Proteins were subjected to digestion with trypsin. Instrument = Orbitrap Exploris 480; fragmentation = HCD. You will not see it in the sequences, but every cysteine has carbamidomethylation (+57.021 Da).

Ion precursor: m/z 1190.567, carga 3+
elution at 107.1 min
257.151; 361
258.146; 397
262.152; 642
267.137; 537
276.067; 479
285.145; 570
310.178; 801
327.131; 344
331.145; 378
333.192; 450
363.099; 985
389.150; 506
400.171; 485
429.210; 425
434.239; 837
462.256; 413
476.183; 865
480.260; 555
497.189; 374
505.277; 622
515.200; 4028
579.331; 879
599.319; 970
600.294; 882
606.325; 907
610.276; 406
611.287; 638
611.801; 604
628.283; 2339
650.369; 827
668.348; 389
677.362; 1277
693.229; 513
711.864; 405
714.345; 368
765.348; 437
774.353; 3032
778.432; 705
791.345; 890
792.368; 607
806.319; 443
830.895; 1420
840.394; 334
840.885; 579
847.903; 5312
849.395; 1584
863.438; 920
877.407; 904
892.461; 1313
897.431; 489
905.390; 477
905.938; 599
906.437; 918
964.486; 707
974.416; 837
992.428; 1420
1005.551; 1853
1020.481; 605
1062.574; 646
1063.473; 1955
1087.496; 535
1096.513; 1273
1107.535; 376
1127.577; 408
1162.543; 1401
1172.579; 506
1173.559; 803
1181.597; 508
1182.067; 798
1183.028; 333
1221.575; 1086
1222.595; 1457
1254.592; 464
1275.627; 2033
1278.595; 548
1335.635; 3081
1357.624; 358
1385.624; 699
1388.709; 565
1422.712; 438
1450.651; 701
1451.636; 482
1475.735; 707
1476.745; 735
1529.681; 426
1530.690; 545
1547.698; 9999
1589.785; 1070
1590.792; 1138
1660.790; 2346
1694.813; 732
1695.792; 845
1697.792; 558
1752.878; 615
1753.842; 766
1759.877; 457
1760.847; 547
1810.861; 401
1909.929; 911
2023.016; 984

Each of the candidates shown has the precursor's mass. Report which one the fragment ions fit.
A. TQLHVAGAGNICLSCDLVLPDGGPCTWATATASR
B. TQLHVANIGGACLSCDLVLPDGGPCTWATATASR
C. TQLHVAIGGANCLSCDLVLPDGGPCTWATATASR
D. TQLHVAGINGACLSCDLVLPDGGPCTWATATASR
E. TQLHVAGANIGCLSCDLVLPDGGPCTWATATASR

Option E, TQLHVAGANIGCLSCDLVLPDGGPCTWATATASR.

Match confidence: 99%
Ion assignments: {"y2": 262.15, "int(CD)": 276.07, "int(PDGG)": 327.13, "int(IGC)": 331.15, "y3": 333.19, "int(SCD)": 363.10, "int(CDL)": 389.15, "y4": 434.24, "int(LSCD)": 476.18, "b4": 480.26, "y5": 505.28, "b5": 579.33, "y6": 606.33, "y11^2": 611.29, "b12^2": 611.80, "b6": 650.37, "b13^2": 668.35, "y7": 677.36, "b14^2": 711.86, "y15-18^2": 765.35, "y15^2": 774.35, "b8": 778.43, "y16^2": 830.90, "b16-18^2": 840.39, "b16-17^2": 840.89, "b16^2": 849.40, "y8": 863.44, "b9": 892.46, "b17-17^2": 897.43, "b17^2": 905.94, "b17^2 isotope": 906.44, "y9": 964.49, "b10": 1005.55, "b11": 1062.57, "y11": 1221.58, "b12": 1222.60, "y23^2": 1254.59, "y12": 1278.60, "y13": 1335.64, "b14": 1422.71, "y14": 1450.65, "y15-18": 1529.68, "y15-17": 1530.69, "y15": 1547.70, "y16": 1660.79, "b16": 1697.79, "y17": 1759.88, "b17": 1810.86, "b18": 1909.93, "b19": 2023.02}